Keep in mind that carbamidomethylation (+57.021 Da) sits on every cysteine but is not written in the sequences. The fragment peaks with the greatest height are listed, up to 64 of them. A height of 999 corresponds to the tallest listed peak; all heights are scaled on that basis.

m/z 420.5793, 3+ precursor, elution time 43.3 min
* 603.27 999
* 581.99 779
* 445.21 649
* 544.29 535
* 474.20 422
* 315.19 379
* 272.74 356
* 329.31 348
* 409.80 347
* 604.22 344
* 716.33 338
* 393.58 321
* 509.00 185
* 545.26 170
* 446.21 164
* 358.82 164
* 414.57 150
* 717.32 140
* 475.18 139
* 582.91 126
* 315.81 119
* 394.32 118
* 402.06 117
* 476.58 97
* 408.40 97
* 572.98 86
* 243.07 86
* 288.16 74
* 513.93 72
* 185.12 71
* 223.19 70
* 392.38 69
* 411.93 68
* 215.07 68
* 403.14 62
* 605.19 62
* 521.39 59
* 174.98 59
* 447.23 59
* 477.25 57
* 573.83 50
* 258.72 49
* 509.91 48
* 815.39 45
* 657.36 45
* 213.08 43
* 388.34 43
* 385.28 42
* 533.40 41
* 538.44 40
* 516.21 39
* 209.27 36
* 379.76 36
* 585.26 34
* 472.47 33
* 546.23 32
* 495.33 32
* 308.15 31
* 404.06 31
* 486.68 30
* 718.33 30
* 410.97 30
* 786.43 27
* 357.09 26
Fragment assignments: 174.98 (y1), 272.74 (b5²⁺), 288.16 (y2), 308.15 (b3), 329.31 (b6²⁺), 358.82 (y5²⁺), 393.58 (b7²⁺), 408.40 (y6²⁺), 414.57 (p-H2O³⁺), 445.21 (b4), 446.21 (b4 iso1), 474.20 (y3), 475.18 (y3 iso1), 476.58 (y7²⁺), 486.68 (b8²⁺), 533.40 (y8²⁺), 544.29 (b5), 545.26 (b5 iso1), 572.98 (y9-H2O²⁺), 581.99 (y9²⁺), 585.26 (y4-H2O), 603.27 (y4), 604.22 (y4 iso1), 657.36 (b6), 716.33 (y5), 717.32 (y5 iso1), 786.43 (b7), 815.39 (y6)
Suggested sequence: PPLHVIEWLR, probability 99%
Modifications: none
Chemical formula: C61H94N16O13
Monoisotopic mass: 1258.7186 Da
Mass error: -2.0 ppm
Matched intensity: 70%
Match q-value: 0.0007
Measured neutral mass: 1258.716 Da
Order not fixed by the main ion series: none

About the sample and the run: Setup: Orbitrap Fusion ETD, CID. MS2 resolution: low (0.5 m/z tolerance). These are synthetic peptides, not a digest.